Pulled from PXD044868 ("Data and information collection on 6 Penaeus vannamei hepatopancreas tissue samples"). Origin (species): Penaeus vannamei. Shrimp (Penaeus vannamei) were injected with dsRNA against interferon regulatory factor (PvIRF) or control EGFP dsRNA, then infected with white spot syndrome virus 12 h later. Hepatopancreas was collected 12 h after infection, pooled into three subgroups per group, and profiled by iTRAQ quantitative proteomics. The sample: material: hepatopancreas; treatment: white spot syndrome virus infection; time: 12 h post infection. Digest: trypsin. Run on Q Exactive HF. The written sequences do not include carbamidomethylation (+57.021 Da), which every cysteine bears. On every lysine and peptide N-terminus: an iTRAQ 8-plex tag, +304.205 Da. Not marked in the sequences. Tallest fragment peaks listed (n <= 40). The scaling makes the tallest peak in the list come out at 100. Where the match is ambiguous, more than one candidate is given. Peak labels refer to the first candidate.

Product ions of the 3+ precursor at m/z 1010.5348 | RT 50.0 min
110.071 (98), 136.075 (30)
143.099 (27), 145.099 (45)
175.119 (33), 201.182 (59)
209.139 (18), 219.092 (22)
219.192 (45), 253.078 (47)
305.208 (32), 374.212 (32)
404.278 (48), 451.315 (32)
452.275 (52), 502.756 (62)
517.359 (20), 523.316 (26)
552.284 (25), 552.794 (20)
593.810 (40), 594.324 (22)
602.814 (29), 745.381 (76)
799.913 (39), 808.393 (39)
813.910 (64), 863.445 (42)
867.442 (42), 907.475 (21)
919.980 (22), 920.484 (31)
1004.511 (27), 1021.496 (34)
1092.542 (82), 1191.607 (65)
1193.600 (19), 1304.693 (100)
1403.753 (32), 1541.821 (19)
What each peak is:
| m/z | ion |
|---|---|
| 110.071 | immonium H |
| 175.119 | y1 |
| 374.212 | y4 |
| 452.275 | b1 |
| 502.756 | b7^2 |
| 523.316 | b2 |
| 552.284 | b8^2 |
| 593.810 | b9-18^2 |
| 602.814 | b9^2 |
| 745.381 | b12^2 |
| 808.393 | y8 |
| 813.910 | b13^2 |
| 863.445 | b14^2 |
| 867.442 | b6 |
| 907.475 | y9 |
| 919.980 | b15^2 |
| 920.484 | b15^2+i |
| 1004.511 | b7 |
| 1021.496 | y10 |
| 1092.542 | y11 |
| 1191.607 | y12 |
| 1304.693 | y13 |
| 1403.753 | y14 |
Putative peptide: FAAGTDHVTVADHVLVANVASFEAAGR
Chance of being right: 99%
Other possibilities: -
Monoisotopic mass: 3028.5673 Da
Precursor error: +5.0 ppm
Share of listed intensity explained: 66%
Bond coverage: 16 of 26
Precursor neutral mass: 3028.583 Da